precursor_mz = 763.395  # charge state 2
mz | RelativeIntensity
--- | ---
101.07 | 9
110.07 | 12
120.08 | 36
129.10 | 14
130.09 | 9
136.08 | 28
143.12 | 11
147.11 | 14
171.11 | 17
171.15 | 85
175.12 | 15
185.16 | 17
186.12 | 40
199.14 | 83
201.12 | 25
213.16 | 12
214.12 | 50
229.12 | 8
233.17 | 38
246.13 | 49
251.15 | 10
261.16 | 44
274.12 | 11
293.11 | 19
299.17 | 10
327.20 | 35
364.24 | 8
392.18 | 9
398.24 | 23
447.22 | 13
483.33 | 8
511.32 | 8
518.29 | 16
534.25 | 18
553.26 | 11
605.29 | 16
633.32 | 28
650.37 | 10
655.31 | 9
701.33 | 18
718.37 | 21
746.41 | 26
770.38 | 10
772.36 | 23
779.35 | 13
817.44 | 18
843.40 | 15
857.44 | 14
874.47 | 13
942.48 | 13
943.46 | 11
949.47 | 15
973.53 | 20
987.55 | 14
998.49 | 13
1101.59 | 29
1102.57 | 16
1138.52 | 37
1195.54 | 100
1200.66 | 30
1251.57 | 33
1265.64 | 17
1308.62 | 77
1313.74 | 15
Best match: FLYEVQLN(deam)SAVNK
Estimated probability: 0.80
Next best: FLYEVQLNSAVN(deam)K 0.15
The peaks do not settle the modification site.
Neutral mass: 1524.775 Da
Peak labels under the best match: 261.16 (b2), 233.17 (a2), 120.08 (imm(F)), 633.32 (y6), 136.08 (imm(Y)), 746.41 (y7), 973.53 (y9), 1265.64 (b11), 518.29 (y5), 1102.57 (y10), 857.44 (y8-NH3), 129.10 (y1-H2O), 147.11 (y1), 874.47 (y8), 553.26 (b4), 392.18 (internal YEV), 130.09 (y1-NH3), 101.07 (imm(Q))

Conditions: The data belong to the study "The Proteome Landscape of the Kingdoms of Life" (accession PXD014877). Recorded for this sample: organism: Gallus gallus; fraction: high-pH fraction 7. The digest was prepared with trypsin. MS instrument: Q Exactive | fragmentation: HCD.